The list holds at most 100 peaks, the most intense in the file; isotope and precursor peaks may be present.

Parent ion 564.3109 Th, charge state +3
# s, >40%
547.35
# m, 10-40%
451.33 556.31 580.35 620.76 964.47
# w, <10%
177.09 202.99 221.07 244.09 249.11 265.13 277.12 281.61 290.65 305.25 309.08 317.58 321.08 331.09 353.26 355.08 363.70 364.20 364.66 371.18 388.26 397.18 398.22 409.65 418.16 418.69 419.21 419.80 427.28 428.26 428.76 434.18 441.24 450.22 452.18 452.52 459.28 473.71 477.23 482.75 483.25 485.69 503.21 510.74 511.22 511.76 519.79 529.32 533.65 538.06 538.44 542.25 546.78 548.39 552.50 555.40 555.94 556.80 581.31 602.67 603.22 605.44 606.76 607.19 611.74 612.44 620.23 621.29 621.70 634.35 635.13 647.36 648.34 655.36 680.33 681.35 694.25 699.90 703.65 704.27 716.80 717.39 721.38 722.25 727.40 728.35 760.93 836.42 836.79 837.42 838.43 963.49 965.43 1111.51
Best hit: [TMTpro]-ELSSDQFEK[TMTpro]
Confidence in the match: high, 99%
Also possible: none in contention
Elemental formula: C62[13C]14H121N13[15N]4O25; Precursor error: +2.3 ppm; Bond coverage: 7 of 8; From protein: Uncharacterized protein (KY5_5137, A0A291QFD8); Organism: Streptomyces formicae
Fragment assignments: y1 at 451.33, y2 at 580.35, y3 at 727.40, y3²⁺ at 364.20, y4²⁺ at 428.26, b2 at 547.35, b3 at 634.35, b4 at 721.38, b5 at 836.42, b5²⁺ at 418.69, b6 at 964.47, b6²⁺ at 482.75, b7²⁺ at 556.31, y1 isotope at 452.18, b2 isotope at 548.39, y2 isotope at 581.31, b4 isotope at 722.25, y3 isotope at 728.35, b6 isotope at 965.43

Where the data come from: Sample source (organism): Streptomyces formicae. Experimental condition: material: whole-cell biomass; medium: SFM agar; time: 5 days growth. The protein sample was treated with trypsin for digestion. How were the spectra acquired? On Orbitrap Eclipse, using CID. Expect fragment mass errors of up to 0.5 m/z.